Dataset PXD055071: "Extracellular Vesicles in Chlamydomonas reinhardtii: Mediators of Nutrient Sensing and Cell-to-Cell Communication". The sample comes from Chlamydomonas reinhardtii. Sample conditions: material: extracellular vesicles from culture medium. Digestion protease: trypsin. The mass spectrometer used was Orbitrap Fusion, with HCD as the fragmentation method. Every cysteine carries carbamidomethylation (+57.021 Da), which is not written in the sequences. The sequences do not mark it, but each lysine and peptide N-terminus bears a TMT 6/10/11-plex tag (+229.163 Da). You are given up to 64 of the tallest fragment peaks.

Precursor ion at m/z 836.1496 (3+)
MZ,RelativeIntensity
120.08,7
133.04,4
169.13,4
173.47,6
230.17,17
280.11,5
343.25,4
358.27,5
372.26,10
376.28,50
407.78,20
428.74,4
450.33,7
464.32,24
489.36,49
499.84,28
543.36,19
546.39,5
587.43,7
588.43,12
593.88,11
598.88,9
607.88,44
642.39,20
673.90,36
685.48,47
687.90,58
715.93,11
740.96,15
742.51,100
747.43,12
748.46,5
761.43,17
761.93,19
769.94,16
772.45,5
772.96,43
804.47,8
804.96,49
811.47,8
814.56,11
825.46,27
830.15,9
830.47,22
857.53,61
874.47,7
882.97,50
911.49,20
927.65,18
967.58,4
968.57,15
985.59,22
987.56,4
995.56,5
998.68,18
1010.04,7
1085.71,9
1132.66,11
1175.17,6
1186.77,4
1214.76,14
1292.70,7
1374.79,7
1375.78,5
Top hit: KGVALASECFQDGPVLK
P(correct): 0.99
Theoretical neutral mass: 2505.4234 Da
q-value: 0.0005
From protein: Uncharacterized protein (CHLRE_10g448977v5, A0A2K3DB23)
Position in protein: 122-138
Residues the ladder does not order: G2-V3
Peak identities:
120.08	imm F
133.04	imm C(cam)
230.17	whole tag
343.25	y4^2+
358.27	y1-H2O
372.26	b3^2+
376.28	y1
407.78	b4^2+
464.32	b5^2+
489.36	y2
499.84	b6^2+
543.36	b7^2+
587.43	b1
588.43	y3
598.88	b8-H2O^2+
607.88	b8^2+
685.48	y4
687.90	b9^2+
742.51	y5
761.43	b10^2+
761.93	b10^2+ isotope
814.56	b4
825.46	b11^2+
830.15	precursor-H2O^3+
830.47	precursor-NH3^3+
857.53	y6
874.47	b12-NH3^2+
882.97	b12^2+
911.49	b13^2+
927.65	b5
967.58	y7-H2O
968.57	y7-NH3
985.59	y7
998.68	b6
1085.71	b7
1132.66	y8
1214.76	b8
1292.70	y9
1374.79	b9